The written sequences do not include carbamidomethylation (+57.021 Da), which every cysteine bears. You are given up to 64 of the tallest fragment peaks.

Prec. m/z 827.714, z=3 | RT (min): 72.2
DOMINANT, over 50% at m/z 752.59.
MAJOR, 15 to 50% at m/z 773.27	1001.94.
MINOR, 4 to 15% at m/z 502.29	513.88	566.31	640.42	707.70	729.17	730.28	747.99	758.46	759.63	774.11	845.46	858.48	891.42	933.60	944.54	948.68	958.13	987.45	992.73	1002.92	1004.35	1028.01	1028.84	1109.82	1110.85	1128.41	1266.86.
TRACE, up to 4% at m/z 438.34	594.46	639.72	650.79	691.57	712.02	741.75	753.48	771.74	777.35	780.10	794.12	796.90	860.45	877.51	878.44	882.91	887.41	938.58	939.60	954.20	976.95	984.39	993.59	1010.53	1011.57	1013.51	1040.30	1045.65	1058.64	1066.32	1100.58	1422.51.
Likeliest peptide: LYSLSVDNFNEVLEEYPM(+15.99)M(+15.99)R (prob. 90%)
Modifications: oxidation on M18 and oxidation on M19
Formula: C109H165N25O37S2
Explained intensity: 10%
Backbone bonds with an ion: 5 of 19
Precursor neutral mass: 2480.120 Da
Stretches of unproven order: L1-V12, P17-R20
Matched peaks:
566.31	y4
729.17	y5
730.28	y5 13C
858.48	y6
987.45	y7
1100.58	y8

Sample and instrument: Species in the dataset: Mus musculus and Rattus norvegicus. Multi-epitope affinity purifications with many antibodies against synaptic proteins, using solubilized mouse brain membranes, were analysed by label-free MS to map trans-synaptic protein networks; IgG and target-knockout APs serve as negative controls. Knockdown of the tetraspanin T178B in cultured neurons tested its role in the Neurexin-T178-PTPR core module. Experimental condition: material: brain membrane fraction; treatment: affinity purification with anti-NRX1A; method: Orbitrap Elite, CID top10. Digest: trypsin. Which fragmentation method? CID. Fragment m/z values are accurate only to about 0.5.